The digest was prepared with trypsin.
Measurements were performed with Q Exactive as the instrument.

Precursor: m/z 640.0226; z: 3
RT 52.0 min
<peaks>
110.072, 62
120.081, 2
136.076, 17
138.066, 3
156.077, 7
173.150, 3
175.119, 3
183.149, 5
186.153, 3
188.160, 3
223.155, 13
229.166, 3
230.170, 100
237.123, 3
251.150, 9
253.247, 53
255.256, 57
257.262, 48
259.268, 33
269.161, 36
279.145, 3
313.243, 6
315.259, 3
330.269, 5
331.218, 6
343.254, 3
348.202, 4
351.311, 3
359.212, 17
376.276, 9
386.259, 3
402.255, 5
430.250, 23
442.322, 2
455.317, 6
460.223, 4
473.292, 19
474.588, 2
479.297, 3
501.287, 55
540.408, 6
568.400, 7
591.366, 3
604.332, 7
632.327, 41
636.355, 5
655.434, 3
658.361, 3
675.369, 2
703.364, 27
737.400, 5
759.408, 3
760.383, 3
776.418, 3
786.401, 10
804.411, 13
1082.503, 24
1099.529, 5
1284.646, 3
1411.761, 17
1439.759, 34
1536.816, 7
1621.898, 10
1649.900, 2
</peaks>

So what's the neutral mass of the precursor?
Subtract 1.00728 from the m/z and multiply the result by 3: 1917.046 Da.

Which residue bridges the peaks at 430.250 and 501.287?
Difference 71.037, in line with alanine (A) (residue mass 71.037).

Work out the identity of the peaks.
269.161 [y2] | 479.297 [y4] | 359.212 [b1] | 430.250 [b2] | 501.287 [b3] | 632.327 [b4] | 703.364 [b5] | 804.411 [b6] | 1082.503 [b8] | 1439.759 [b9] | 1536.816 [b10] | 1649.900 [b11] | 251.150 [y2-H2O] | 786.401 [b6-H2O] | 331.218 [a1] | 402.255 [a2] | 473.292 [a3] | 604.332 [a4] | 675.369 [a5] | 776.418 [a6] | 1411.761 [a9] | 1621.898 [a11] | 348.202 [internal PIH] | 455.317 [internal K[TMT6plex]P] | 568.400 [internal K[TMT6plex]PI] | 636.355 [internal YDK[TMT6plex]] | 737.400 [internal TYDK[TMT6plex]] | 110.072 [immonium H] | 136.076 [immonium Y] | 230.170 [cleaved tag]

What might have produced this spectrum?
[TMT6plex]-EAAMATYDK[TMT6plex]PIHI
Probability correct: 0.99

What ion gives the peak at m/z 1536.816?
It is b10 at m/z 1536.816: the first 10 residues (EAAMATYDKP), charge 1+.

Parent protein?
Dihydrolipoyl dehydrogenase, mitochondrial (LPD, P31023, Pisum sativum), residues 489 to 501.

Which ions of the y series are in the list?
y2 and y4.